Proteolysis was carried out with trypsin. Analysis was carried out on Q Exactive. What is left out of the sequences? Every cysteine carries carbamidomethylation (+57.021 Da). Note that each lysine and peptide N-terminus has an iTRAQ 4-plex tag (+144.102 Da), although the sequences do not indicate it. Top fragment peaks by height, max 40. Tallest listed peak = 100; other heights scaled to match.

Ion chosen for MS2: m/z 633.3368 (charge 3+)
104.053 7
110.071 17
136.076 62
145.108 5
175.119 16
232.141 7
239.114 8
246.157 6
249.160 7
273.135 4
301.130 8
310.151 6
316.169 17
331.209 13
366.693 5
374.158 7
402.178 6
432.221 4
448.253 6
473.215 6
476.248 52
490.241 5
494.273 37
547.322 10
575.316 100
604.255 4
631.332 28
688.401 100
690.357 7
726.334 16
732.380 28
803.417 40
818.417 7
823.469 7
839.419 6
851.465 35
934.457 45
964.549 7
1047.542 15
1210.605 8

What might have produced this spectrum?
TTEVLYIMATHYVGR
ID confidence: firm

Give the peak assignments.
b4 (575.32), b5 (688.40), imm Y (136.08), b3 (476.25), y8 (934.46), y7 (803.42), y4 (494.27), b6 (851.47), y5 (631.33), y6 (732.38), y5 2+ (316.17), imm H (110.07), y1 (175.12), y9 (1047.54), y3 (331.21), a4 (547.32), int. TH (239.11), int. HY (301.13), y10 (1210.61), imm M (104.05), y2 (232.14), b7 (964.55), a6 (823.47), y14-NH3 2+ (818.42), int. ATHY (473.22), b1 (246.16), int. THY (402.18), int. ATH (310.15), a3 (448.25), tag ion (145.11), y6 2+ (366.69), int. HY-CO (273.14)

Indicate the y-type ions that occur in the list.
y1, y2, y3, y4, y5, y6, y7, y8, y9 and y10.